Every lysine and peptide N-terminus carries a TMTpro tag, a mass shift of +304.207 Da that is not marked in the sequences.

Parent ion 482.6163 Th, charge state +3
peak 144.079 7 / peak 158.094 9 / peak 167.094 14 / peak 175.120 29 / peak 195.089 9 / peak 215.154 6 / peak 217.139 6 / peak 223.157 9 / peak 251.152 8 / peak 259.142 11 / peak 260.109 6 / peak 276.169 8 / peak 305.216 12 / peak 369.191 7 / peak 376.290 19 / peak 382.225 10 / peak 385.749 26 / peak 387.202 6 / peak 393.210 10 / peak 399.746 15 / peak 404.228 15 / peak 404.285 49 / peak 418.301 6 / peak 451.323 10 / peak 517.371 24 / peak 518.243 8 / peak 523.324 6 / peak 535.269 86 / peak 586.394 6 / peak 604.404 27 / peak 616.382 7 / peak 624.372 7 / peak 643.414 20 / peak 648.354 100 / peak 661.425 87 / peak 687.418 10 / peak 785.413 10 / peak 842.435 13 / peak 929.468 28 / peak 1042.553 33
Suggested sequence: VLSGHLMQTR [very strong]
Modifications: only the fixed ones; Molecular formula: C56[13C]7H109N17[15N]2O17S; Taxon: Mus musculus; Measured neutral mass: 1444.827 Da; Residues the ladder does not order: none
Marked peaks: 648.354: y(5) | 661.425: b(4) | 535.269: y(4) | 404.285: b(1) | 1042.553: y(9) | 175.120: y(1) | 929.468: y(8) | 604.404: b(3) | 517.371: b(2) | 643.414: b(4)-H2O | 376.290: a(1) | 404.228: y(3) | 399.746: b(5)(2+) | 167.094: GH-CO internal | 842.435: y(7) | 305.216: intact tag | 259.142: y(2)-NH3 | 785.413: y(6) | 393.210: y(6)(2+) | 158.094: y(1)-NH3 | 223.157: HL-CO internal | 195.089: GH internal | 518.243: y(4)-NH3 | 276.169: y(2) | 251.152: HL internal | 586.394: b(3)-H2O | 260.109: MQ internal | 387.202: y(3)-NH3

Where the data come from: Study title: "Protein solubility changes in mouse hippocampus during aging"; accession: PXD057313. Species of origin: Mus musculus. Sample details: run type: fraction series; material: hippocampus; fraction: 10. The proteins had been digested by trypsin. Instrument: Orbitrap Exploris 480 (fragmentation by HCD).